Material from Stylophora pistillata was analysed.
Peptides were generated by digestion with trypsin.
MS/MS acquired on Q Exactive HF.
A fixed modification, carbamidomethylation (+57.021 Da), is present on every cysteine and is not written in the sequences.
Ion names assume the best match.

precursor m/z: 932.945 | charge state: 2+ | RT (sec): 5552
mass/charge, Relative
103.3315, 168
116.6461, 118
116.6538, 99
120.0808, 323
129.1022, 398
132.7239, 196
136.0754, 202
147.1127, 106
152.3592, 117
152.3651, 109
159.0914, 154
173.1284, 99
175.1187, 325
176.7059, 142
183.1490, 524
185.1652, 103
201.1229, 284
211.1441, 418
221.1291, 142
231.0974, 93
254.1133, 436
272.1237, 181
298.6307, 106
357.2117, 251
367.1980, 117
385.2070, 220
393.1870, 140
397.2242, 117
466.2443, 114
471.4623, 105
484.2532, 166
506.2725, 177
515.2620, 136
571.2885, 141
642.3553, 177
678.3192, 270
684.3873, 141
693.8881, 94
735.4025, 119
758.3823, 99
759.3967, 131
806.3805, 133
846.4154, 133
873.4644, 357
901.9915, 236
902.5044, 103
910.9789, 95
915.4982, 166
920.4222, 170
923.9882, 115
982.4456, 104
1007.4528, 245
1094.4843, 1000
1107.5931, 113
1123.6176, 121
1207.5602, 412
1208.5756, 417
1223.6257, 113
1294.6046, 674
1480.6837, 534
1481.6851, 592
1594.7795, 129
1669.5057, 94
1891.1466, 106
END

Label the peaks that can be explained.
- y1, 175.1187
- y2, 393.1870
- y3, 506.2725
- y5, 678.3192
- y6, 806.3805
- y7, 920.4222
- y8, 1007.4528
- y9, 1094.4843
- y10, 1207.5602
- y11, 1294.6046
- y12, 1480.6837
- b3, 272.1237
- b4, 385.2070
- b5, 571.2885
- b3-H2O, 254.1133
- b4-H2O, 367.1980
- a4, 357.2117
- internal-PIW, 397.2242
- internal-SPIW, 484.2532
- W immonium, 159.0914
- y12 M+1, 1481.6851

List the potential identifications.
SSPIWSLSSNQGDIW[Dioxidation]R 90%

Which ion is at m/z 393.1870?
m/z 393.1870 is labelled y2, which refers to the last 2 residues (WR), charge 1+.

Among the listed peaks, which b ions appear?
b3, b4 and b5.

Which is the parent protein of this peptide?
MAM and LDL-receptor class A domain-containing protein 1 (MALRD1, A0A2B4S394), residues 2670 to 2685.